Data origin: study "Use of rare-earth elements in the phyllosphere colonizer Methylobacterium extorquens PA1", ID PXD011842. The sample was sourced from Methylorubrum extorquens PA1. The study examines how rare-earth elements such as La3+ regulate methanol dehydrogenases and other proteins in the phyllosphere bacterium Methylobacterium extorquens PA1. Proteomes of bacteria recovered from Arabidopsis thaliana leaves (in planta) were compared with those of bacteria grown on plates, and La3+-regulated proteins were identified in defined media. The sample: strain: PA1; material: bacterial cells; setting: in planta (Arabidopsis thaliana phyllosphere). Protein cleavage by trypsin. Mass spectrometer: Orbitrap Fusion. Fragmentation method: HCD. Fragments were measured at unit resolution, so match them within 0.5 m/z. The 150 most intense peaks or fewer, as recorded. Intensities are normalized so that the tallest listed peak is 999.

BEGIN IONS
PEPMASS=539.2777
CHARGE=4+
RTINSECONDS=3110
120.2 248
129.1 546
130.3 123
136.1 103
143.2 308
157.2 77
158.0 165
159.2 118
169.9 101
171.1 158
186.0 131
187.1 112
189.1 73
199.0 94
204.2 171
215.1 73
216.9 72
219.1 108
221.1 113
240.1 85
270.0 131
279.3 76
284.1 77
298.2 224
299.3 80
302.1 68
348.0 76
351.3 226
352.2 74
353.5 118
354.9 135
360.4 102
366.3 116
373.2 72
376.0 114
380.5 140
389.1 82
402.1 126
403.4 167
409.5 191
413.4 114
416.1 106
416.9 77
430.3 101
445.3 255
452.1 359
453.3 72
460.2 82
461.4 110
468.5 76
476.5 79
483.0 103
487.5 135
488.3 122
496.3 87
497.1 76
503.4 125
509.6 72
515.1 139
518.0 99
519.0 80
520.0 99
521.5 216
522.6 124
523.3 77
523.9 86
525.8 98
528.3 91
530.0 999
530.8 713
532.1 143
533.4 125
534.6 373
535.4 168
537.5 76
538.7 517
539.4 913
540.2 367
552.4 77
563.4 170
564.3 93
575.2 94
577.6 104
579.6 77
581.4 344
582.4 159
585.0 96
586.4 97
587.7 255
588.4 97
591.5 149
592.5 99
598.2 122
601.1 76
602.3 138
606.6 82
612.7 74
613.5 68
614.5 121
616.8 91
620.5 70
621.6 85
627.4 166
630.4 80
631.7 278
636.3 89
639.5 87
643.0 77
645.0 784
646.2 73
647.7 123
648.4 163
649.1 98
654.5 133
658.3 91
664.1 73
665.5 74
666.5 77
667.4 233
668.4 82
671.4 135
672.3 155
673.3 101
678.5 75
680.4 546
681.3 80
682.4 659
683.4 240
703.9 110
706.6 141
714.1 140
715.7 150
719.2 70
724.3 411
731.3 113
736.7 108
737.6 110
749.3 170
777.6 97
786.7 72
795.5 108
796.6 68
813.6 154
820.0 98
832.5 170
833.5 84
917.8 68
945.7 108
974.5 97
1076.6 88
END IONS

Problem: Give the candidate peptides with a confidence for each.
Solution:
* WKTFKPEQQDALTETFGK: confident

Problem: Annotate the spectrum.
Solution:
mz,ion
120.2,imm F
129.1,y1-H2O
204.2,y2
298.2,b2-NH3
351.3,y3
352.2,y3 isotope
452.1,y4
453.3,y4 isotope
563.4,b4
581.4,y5
582.4,y5 isotope
645.0,b10 2+
680.4,b11 2+
682.4,y6
683.4,y6 isotope
795.5,y7

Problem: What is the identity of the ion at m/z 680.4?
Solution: It is b11 2+ at m/z 680.4: the first 11 residues (WKTFKPEQQDA), charge 2+.

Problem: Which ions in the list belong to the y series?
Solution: y2, y3, y4, y5, y6 and y7.

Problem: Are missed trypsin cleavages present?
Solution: missed=1; after K2.